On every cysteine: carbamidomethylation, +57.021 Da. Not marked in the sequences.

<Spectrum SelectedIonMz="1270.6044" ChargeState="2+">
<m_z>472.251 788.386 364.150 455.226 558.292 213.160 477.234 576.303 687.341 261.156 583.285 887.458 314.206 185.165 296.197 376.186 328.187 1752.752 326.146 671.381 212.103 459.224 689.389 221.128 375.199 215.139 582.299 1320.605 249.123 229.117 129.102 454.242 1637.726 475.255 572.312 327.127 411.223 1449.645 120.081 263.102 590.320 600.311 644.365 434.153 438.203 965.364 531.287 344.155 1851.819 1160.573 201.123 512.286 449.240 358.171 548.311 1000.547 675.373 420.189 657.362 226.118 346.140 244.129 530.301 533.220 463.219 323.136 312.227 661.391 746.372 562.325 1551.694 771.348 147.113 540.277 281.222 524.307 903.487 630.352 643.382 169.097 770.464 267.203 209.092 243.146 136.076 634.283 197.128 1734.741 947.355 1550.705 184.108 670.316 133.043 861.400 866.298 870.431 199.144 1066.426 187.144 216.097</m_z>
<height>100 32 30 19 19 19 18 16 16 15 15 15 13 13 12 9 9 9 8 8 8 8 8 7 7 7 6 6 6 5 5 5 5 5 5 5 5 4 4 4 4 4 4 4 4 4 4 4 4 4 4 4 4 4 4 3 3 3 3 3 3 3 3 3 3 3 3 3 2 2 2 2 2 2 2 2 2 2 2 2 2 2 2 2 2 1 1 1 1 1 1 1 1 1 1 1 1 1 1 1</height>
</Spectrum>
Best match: VLTFDLVDSTECCIVTSQPNNK
P(correct): 99%
Not ruled out: -
Precursor neutral mass: 2539.194 Da
Interpreted peaks: 120.081: F immonium, 129.102: y(1)-18, 133.043: C(cam) immonium, 147.113: y(1), 184.108: internal-PN-28, 185.165: a(2), 187.144: internal-LT-28, 197.128: internal-LT-18, 201.123: internal-VT, 212.103: internal-PN, 213.160: b(2), 215.139: internal-LT, 216.097: internal-SQ, 221.128: internal-TF-28, 226.118: internal-QP, 229.117: internal-DL, 243.146: y(2)-18, 244.129: y(2)-17, 249.123: internal-TF, 261.156: y(2), 263.102: internal-FD, 296.197: b(3)-18, 314.206: b(3), 326.146: internal-PNN, 328.187: internal-DLV, 346.140: internal-TFD-18, 358.171: y(3)-17, 364.150: internal-TFD, 375.199: y(3), 376.186: internal-FDL, 434.153: internal-CCI, 454.242: y(4)-18, 455.226: y(4)-17, 472.251: y(4), 475.255: internal-FDLV, 477.234: internal-LTFD, 533.220: internal-CCIV, 548.311: a(5), 558.292: b(5)-18, 576.303: b(5), 583.285: y(5)-17, 600.311: y(5), 661.391: a(6), 670.316: y(6)-17, 671.381: b(6)-18, 687.341: y(6), 689.389: b(6), 788.386: y(7), 870.431: y(8)-17, 887.458: y(8), 903.487: b(8), 1000.547: y(9), 1160.573: y(10), 1320.605: y(11), 1449.645: y(12), 1550.705: y(13), 1637.726: y(14), 1734.741: y(15)-18, 1752.752: y(15), 1851.819: y(16)

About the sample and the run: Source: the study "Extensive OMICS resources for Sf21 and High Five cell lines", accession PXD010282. Species listed for the study: Spodoptera frugiperda and Trichoplusia ni. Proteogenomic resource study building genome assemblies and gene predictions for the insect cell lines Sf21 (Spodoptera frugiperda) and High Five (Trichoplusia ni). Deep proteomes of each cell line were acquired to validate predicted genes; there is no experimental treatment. Conditions of this sample: strain: Sf21; material: cells; extract: tryptic peptides, high pH reversed-phase prefractionated; method: MaxQuant Andromeda peak list, HCD FTMS. The protease here was trypsin. Where isotope peaks gave a fragment's charge, it was converted to its singly charged m/z.